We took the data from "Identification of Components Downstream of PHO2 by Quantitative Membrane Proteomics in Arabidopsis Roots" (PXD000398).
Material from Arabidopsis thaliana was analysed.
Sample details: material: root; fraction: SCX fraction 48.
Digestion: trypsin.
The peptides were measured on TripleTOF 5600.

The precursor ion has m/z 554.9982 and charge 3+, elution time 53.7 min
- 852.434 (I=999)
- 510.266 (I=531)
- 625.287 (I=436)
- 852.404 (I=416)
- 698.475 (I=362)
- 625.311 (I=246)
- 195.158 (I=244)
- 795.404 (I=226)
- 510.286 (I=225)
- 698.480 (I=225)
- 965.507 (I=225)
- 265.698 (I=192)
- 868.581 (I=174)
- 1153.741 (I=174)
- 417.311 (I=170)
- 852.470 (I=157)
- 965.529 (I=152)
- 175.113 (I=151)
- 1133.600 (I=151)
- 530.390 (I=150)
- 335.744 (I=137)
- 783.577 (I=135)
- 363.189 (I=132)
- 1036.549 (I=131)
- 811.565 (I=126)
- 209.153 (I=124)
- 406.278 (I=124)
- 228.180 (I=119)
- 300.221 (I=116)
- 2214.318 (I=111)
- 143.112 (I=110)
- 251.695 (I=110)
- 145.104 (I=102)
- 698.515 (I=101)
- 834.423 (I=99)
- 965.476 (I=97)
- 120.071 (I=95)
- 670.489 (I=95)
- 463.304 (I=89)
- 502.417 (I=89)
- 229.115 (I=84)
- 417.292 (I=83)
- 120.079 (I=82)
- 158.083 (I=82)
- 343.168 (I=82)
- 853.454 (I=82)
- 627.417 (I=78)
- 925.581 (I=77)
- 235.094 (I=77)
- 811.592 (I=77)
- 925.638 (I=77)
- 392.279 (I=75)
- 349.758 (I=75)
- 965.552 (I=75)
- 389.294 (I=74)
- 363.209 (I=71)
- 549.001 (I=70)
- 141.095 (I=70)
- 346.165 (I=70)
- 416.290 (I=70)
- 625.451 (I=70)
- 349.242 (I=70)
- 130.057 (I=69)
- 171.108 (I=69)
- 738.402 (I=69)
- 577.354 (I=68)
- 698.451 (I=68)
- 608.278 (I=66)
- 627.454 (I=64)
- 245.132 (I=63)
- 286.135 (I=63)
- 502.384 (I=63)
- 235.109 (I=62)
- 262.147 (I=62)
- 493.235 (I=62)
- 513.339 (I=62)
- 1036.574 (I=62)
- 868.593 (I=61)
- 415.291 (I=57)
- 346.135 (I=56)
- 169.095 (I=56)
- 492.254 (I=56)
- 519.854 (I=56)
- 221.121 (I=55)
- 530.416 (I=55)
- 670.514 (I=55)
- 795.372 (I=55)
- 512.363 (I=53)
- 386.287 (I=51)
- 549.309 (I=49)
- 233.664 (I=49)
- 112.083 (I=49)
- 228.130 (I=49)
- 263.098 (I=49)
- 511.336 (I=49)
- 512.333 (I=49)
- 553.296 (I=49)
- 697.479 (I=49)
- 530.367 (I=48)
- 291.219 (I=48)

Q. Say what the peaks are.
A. 262.147: y2+; 510.266: y4+; 625.287: y5+; 795.404: y7+; 852.434: y8+; 965.507: y9+; 1036.549: y10+; 1133.600: y11+; 417.311: b1+; 209.153: b1++; 530.390: b2+; 265.698: b2++; 627.454: b3+; 698.480: b4+; 811.565: b5+; 406.278: b5++; 868.581: b6+; 463.304: b7++; 519.854: b8++; 577.354: b9++; 492.254: y4-H2O+; 493.235: y4-NH3+; 608.278: y5-NH3+; 834.423: y8-H2O+; 511.336: b8-NH3++; 670.489: a4+; 549.001: p-H2O+++; 120.079: imm. F

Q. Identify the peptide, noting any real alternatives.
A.
1. [iTRAQ4plex]-K[iTRAQ4plex]LPALGGLDFTSR (prob. 0.99)

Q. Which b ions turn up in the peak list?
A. b1, b2, b3, b4, b5, b6, b7, b8 and b9.

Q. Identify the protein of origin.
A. Probable protein S-acyltransferase 13 (PAT13, Q94C49), residues 279 to 291 (other genes whose proteins hold it: 2).

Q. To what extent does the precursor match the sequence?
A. Against the calculated m/z of 554.9976, the error is +1.2 ppm.